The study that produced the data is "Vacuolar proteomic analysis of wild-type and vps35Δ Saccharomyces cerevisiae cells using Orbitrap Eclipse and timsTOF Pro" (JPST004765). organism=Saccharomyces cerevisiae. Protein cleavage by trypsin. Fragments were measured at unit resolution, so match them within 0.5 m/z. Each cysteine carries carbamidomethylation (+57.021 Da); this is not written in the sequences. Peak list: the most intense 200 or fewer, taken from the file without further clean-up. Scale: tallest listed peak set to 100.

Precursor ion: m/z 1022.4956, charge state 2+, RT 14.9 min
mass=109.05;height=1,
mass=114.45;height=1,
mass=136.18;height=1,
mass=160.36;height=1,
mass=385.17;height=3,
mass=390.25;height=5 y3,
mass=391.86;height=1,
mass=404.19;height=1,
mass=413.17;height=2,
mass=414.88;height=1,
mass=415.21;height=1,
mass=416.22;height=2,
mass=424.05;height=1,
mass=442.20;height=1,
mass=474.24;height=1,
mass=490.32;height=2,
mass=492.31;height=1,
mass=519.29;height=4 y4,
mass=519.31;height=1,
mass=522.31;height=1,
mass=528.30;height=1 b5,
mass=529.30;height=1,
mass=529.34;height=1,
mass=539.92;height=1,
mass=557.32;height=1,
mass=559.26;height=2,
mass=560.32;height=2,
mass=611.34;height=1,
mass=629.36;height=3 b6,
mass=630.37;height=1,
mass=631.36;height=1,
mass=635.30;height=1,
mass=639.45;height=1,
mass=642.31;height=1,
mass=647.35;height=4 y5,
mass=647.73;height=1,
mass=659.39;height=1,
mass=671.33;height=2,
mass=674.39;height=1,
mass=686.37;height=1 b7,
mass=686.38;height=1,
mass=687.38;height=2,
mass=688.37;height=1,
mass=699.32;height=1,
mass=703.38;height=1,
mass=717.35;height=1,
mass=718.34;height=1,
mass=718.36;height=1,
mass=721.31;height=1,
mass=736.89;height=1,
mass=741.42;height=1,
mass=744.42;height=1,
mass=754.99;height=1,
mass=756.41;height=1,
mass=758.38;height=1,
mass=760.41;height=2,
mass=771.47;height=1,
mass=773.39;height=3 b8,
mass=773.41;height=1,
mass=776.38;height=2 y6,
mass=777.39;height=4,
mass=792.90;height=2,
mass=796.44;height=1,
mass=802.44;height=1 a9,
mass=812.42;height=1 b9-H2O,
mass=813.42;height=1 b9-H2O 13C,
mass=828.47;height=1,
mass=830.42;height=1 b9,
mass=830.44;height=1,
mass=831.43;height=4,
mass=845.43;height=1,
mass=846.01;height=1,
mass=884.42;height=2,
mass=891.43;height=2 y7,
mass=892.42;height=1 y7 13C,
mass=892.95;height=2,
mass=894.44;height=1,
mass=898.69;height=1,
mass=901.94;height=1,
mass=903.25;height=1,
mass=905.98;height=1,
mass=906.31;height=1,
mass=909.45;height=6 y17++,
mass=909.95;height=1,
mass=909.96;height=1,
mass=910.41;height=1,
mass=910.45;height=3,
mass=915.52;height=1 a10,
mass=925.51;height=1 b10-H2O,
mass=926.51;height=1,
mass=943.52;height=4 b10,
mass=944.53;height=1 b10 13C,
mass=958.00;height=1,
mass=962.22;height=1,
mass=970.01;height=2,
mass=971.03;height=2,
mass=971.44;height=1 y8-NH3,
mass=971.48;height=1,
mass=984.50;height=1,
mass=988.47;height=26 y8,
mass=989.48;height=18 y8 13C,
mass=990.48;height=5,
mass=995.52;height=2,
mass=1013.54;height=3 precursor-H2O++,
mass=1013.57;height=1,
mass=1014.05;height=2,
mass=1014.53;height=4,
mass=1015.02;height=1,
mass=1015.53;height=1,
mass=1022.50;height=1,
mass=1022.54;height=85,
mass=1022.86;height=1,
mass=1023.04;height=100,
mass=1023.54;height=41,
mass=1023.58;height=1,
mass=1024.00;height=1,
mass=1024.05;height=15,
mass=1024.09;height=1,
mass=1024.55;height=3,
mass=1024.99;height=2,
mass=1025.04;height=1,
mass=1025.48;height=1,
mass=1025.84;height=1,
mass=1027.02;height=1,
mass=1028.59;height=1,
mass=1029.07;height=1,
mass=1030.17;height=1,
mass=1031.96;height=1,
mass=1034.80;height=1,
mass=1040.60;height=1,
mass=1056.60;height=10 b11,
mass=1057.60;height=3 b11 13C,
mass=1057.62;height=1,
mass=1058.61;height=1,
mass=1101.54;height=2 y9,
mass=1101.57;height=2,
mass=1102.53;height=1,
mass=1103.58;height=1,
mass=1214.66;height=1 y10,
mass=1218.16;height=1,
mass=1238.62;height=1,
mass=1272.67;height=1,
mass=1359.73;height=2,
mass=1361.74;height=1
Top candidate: LIEGDTGSGIIPDEQERQS
Conf.: confident
Mass error: +0.5 ppm | Intensity explained: 22% | Bond coverage: 13 of 18 | Source protein: Protein FMP42 (FMP42, Q04991) | Residues: 231-249 | Protein's organism: Saccharomyces cerevisiae | Cleavage: one end was not made by the enzyme